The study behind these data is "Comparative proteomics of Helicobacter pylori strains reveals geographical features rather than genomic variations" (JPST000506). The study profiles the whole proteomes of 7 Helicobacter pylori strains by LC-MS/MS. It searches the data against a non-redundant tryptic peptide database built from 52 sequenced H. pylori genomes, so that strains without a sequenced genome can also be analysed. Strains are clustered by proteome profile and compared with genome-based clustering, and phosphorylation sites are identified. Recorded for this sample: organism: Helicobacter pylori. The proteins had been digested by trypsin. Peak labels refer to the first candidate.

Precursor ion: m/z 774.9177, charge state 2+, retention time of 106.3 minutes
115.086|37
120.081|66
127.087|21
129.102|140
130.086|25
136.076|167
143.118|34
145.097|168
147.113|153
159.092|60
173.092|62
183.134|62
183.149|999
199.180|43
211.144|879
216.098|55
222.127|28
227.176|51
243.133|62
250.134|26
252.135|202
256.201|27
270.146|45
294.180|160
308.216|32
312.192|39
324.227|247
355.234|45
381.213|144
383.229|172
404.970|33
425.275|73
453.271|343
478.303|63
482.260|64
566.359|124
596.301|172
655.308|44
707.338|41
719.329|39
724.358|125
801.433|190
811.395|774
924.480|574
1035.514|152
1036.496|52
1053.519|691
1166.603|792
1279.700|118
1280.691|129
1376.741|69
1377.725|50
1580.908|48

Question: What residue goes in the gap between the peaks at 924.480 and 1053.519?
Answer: Gap: 129.039 | Match: glutamate (E) | Residue mass: 129.043

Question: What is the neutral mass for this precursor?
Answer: 1547.821 Da, calculated as (m/z − 1.00728) × 2.

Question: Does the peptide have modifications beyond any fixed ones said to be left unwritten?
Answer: No, there is none to report.

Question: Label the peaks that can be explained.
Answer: 183.149 -> int(PL-CO) | 211.144 -> int(PL) | 1166.603 -> y10 | 811.395 -> y7 | 1053.519 -> y9 | 924.480 -> y8 | 453.271 -> int(PLLE) | 324.227 -> int(PLL) | 252.135 -> b3-H2O | 596.301 -> y5 | 383.229 -> b4 | 145.097 -> a2 | 294.180 -> y2 | 147.113 -> y1 | 1035.514 -> y9-H2O | 381.213 -> y3 | 129.102 -> y1-H2O | 724.358 -> y6 | 566.359 -> int(PLLEL) | 1279.700 -> y11 | 425.275 -> int(TPLL) | 1376.741 -> y12 | 120.081 -> imm(F) | 482.260 -> y4 | 478.303 -> b5-H2O | 243.133 -> int(LE) | 173.092 -> b2 | 216.098 -> int(SQ) | 1036.496 -> y9-NH3 | 227.176 -> int(LL) | 270.146 -> b3 | 355.234 -> a4 | 199.180 -> int(LL-CO) | 707.338 -> y6-NH3 | 312.192 -> int(TPL) | 130.086 -> y1-NH3

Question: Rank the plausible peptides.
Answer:
  ATPLLELSQNTSFK 0.99

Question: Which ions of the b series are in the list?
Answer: b2, b3 and b4.

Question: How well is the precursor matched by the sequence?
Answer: Computed m/z 774.9170, giving +0.9 ppm error.

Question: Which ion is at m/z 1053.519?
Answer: The annotation at m/z 1053.519 is y9, which stands for the last 9 residues (ELSQNTSFK), charge 1+.